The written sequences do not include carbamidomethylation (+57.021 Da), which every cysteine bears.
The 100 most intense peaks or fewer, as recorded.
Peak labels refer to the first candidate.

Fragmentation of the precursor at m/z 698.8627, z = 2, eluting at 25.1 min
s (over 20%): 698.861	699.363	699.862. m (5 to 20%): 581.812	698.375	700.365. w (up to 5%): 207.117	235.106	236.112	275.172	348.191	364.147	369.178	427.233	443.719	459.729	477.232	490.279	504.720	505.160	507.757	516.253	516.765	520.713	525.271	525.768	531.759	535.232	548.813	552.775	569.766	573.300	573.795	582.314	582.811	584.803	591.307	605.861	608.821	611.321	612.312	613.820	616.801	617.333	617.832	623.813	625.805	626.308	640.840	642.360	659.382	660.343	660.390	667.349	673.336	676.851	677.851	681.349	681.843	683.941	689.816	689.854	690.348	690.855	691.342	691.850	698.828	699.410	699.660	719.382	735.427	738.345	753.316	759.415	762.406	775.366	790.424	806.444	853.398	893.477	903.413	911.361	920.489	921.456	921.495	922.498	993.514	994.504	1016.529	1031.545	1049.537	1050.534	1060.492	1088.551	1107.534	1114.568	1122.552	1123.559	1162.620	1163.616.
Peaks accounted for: y2 +QK = 275.172; y5 +RVE = 659.382; y6 +F = 806.444; y7 +N = 920.489; y8 +E = 1049.537; y8 2+ = 525.271; y9 +I = 1162.620; y9 2+ = 581.812; y10 2+ +A = 617.333; b2 +YA = 235.106; b3 +I = 348.191; b4 +E = 477.232; b6 +NF = 738.345; b8 +RV = 993.514; b9 +E = 1122.552; b10 2+ +Q = 625.805; y5-NH3 = 642.360; y8-NH3 2+ = 516.765; y9-NH3 2+ = 573.300; y10-NH3 2+ = 608.821; b9-H2O 2+ = 552.775; b10-H2O 2+ = 616.801; precursor-H2O 2+ = 689.854; precursor-NH3 2+ = 690.348; precursor 2+ = 698.861; y8 2+ isotope = 525.768; y9 2+ isotope = 582.314; y9 2+ 2nd isotope = 582.811; y10 2+ isotope = 617.832; y5 isotope = 660.390; precursor-NH3 2+ isotope = 690.855; precursor 2+ isotope = 699.363; precursor 2+ 2nd isotope = 699.862; precursor 2+ 3rd isotope = 700.365; y7 isotope = 921.495; y7 2nd isotope = 922.498; y8 isotope = 1050.534; b9 isotope = 1123.559
Candidate: YAIENFRVEQK
Match probability: 99%
Alternatives: none in contention
Mods: none | Molecular formula: C63H97N17O19 | Precursor error: -2.7 ppm | Backbone bonds with an ion: 9 of 10 | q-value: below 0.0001

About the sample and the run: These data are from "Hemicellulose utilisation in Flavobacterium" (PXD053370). The sample is from Flavobacterium sp. F52. Sample conditions: material: whole cells; medium: minimal A medium with glucose. For digestion, trypsin was used. Source instrument: Orbitrap Fusion.